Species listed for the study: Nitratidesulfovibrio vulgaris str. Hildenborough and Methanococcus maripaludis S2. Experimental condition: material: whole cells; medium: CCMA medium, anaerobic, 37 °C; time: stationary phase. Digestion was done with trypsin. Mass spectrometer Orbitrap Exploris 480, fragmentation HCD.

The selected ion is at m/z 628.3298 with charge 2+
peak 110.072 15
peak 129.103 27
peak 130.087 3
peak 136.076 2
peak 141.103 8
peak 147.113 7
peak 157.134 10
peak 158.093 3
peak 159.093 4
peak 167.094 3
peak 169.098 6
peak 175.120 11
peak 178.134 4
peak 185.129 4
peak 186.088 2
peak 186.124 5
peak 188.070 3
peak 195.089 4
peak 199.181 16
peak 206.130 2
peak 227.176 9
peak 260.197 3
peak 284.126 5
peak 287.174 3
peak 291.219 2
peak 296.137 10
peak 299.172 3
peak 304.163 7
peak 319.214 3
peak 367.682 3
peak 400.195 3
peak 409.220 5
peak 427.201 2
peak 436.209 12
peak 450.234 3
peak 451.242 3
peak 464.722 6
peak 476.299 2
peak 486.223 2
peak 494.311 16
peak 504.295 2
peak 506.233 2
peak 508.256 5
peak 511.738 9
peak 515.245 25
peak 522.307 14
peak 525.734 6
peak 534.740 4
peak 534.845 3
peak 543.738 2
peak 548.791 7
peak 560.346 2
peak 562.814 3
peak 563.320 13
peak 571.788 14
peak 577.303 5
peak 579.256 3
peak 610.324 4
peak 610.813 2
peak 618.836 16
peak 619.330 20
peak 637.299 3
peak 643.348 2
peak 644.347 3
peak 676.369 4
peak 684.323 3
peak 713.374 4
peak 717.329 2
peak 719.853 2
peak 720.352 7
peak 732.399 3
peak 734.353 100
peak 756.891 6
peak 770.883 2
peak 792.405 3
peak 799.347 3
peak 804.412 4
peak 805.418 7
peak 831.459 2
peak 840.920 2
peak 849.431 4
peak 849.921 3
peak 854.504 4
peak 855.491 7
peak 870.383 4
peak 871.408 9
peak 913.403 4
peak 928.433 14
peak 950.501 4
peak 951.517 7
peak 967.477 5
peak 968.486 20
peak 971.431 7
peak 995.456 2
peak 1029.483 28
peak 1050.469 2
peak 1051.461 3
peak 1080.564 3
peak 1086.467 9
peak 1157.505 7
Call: LLTGHPEMTTR (very strong)
Precursor error: +4.8 ppm | Intensity explained: 49% | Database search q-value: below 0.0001 | Organism: Nitratidesulfovibrio vulgaris | Measured neutral mass: 1254.645 Da | Stretches of unproven order: M8-T10
Fragment assignments: 175.120 (y1) | 508.256 (y4) | 637.299 (y5) | 734.353 (y6) | 367.682 (y6++) | 871.408 (y7) | 436.209 (y7++) | 928.433 (y8) | 464.722 (y8++) | 1029.483 (y9) | 515.245 (y9++) | 571.788 (y10++) | 227.176 (b2) | 522.307 (b5) | 158.093 (y1-NH3) | 717.329 (y6-NH3) | 427.201 (y7-H2O++) | 504.295 (b5-H2O) | 199.181 (a2) | 494.311 (a5) | 619.330 (prec-H2O++) | 167.094 (int. GH-CO) | 195.089 (int. GH) | 296.137 (int. TGH) | 409.220 (int. LTGH) | 110.072 (imm H)